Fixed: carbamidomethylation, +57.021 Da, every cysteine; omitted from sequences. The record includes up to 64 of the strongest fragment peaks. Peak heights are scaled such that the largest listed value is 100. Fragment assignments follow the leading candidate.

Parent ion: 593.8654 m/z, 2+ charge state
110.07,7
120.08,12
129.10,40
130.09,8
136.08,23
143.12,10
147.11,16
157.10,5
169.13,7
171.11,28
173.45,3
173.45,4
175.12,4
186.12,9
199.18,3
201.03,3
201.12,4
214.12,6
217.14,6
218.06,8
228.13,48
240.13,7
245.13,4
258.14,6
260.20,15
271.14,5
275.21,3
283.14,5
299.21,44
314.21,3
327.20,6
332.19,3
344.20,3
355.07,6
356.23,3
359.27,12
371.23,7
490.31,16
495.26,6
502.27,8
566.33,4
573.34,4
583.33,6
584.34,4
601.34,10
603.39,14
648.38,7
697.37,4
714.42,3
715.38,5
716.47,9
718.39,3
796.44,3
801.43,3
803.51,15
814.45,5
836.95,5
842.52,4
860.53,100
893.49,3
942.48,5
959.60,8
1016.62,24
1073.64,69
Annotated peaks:
* 129.10 = y1-H2O
* 130.09 = y1-NH3
* 143.12 = a2
* 147.11 = y1
* 157.10 = GV internal
* 171.11 = b2
* 201.12 = SL internal
* 214.12 = GGV internal
* 217.14 = LM-CO internal
* 228.13 = b3
* 240.13 = GSL-H2O internal
* 245.13 = LM internal
* 258.14 = GSL internal
* 260.20 = y2
* 271.14 = GGVG internal
* 299.21 = a4
* 314.21 = SLL internal
* 327.20 = b4
* 344.20 = LMV internal
* 359.27 = y3
* 371.23 = GSLL internal
* 490.31 = y4
* 566.33 = b7-H2O
* 584.34 = b7
* 603.39 = y5
* 716.47 = y6
* 803.51 = y7
* 842.52 = y8-H2O
* 860.53 = y8
* 959.60 = y9
* 1016.62 = y10
* 1073.64 = y11
Shortlist:
* IGGVGSLLMVLK, probability 99%
Monoisotopic mass: 1185.7155 Da
Error: +0.6 ppm
Protein: 1-deoxy-D-xylulose-5-phosphate synthase (dxs, A0AA86AJA6)
Location: 552-563
Protein's organism: Sulfurospirillum multivorans

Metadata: Species listed for the study: Sulfurospirillum multivorans and Sulfurospirillum cavolei NBRC 109482. Recorded for this sample: material: cells; extract: crude extract, short SDS gel cleanup. Protease used: trypsin. Recorded with HCD fragmentation (instrument: Orbitrap Fusion).